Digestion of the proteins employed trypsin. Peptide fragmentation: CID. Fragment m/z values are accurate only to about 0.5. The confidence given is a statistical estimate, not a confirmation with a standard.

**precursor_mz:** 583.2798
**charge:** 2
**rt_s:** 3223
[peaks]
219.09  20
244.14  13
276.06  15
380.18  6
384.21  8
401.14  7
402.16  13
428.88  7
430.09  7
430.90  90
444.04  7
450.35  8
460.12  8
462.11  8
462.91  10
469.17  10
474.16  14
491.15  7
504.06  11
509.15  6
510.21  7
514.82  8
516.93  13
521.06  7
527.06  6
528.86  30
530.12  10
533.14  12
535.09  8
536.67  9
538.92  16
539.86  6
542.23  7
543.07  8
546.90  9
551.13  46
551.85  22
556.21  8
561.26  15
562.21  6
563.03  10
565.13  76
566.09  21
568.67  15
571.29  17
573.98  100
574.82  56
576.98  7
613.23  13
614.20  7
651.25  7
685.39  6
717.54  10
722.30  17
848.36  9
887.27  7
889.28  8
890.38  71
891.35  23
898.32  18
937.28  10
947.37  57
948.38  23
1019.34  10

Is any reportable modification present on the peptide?
Yes, modified as follows: oxidation on M1.

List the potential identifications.
M[Oxidation]AGPAFDALEK
Probability: 0.99

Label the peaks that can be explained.
219.09	b2
276.06	b3 or y2
444.04	b5
460.12	y4
474.16	y9++
573.98	p-H2O++
722.30	y6
890.38	y8
891.35	y8 13C
947.37	y9
948.38	y9 13C
1019.34	b10

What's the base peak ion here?
Assignment for m/z 573.98: p-H2O++, i.e. the whole peptide after loss of water.

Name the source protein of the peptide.
Galactofuranose-binding protein YtfQ (ytfQ, P39325), residues 272 to 282.